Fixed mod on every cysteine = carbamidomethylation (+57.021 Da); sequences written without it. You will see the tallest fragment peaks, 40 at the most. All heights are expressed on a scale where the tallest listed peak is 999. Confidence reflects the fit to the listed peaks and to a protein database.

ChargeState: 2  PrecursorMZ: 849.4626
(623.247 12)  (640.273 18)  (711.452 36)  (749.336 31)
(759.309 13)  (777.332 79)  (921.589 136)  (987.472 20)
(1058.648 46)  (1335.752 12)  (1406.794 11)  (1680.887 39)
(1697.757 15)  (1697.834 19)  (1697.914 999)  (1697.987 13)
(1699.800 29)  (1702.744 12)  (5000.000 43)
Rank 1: YGAANYHPLPVVIQR (good, 90%)
PTMs: none; Formula: C79H120N22O20; Mass error: +3.4 ppm; Backbone bonds with an ion: 5 of 14; Residues the ladder does not order: Y1-A3, N5-Y6, P8-L9, P10-R15
Fragment assignments: {"y6": 711.45, "y8": 921.59, "y9": 1058.65, "y11": 1335.75, "y12": 1406.79, "b6": 640.27, "b7": 777.33, "b9": 987.47, "b6-NH3": 623.25, "a7": 749.34, "precursor": 1697.91}

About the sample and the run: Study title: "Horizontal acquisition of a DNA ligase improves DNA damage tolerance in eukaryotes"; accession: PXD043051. Sample source (organism): Adineta vaga. The proteins underwent trypsin digestion. Measurements were performed with timsTOF Pro as the instrument.